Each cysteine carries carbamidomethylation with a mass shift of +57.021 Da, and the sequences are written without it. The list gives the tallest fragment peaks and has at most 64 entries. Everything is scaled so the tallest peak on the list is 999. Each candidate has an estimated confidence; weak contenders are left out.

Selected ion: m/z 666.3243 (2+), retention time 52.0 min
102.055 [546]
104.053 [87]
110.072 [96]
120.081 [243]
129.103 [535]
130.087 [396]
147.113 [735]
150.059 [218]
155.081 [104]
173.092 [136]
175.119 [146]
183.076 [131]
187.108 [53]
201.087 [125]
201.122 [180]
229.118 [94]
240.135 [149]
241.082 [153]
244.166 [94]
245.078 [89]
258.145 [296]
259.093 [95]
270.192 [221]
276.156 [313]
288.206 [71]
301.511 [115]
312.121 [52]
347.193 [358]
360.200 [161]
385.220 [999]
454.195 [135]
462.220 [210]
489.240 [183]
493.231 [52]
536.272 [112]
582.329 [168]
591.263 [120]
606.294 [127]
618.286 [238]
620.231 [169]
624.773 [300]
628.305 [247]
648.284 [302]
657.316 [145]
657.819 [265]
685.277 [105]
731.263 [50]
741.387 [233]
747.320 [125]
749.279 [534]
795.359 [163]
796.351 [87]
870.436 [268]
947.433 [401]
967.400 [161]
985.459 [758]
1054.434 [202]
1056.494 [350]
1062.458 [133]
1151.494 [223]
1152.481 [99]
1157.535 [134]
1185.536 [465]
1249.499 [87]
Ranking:
  RLDNELEDAEK (confidence 0.99)
Mods: none; Monoisotopic mass: 1330.6365 Da; Mass error: -1.8 ppm; Share of listed intensity explained: 62%; Bond coverage: 8 of 10; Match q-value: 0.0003; Protein: 26S proteasome non-ATPase regulatory subunit 6 (PSMD6, A0A8V0Z6E1); Organism: Gallus gallus; Neutral mass: 1330.634 Da; Stretches of unproven order: R1-L2, N4-E5
Peak identities:
147.113 → y1
276.156 → y2
347.193 → y3
462.220 → y4
591.263 → y5
947.433 → y8
1062.458 → y9
270.192 → b2
385.220 → b3
628.305 → b5
741.387 → b6
870.436 → b7
985.459 → b8
493.231 → b8 2+
1056.494 → b9
1185.536 → b10
129.103 → y1-H2O
130.087 → y1-NH3
258.145 → y2-H2O
1157.535 → y10-H2O
657.316 → p-H2O 2+
657.819 → p-NH3 2+
173.092 → AE-CO internal
183.076 → AE-H2O internal
201.087 → AE internal
201.122 → LD-CO internal
229.118 → LD internal
245.078 → ED internal
102.055 → imm E
Apparently also in the isolation window: KNDM[Oxidation]DEPPSGDFGGEEEK (3+), giving b5 620.231, y6 648.284, b6 749.279, y9 967.400, y10 1054.434

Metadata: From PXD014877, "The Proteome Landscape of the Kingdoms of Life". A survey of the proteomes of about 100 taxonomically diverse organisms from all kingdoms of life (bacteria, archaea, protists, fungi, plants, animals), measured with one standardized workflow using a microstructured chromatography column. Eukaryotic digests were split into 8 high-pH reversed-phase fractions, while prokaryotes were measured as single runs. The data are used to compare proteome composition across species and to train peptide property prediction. Experimental condition: organism: Gallus gallus; fraction: high-pH fraction 7. Digest: trypsin. Instrument = Q Exactive; fragmentation = HCD.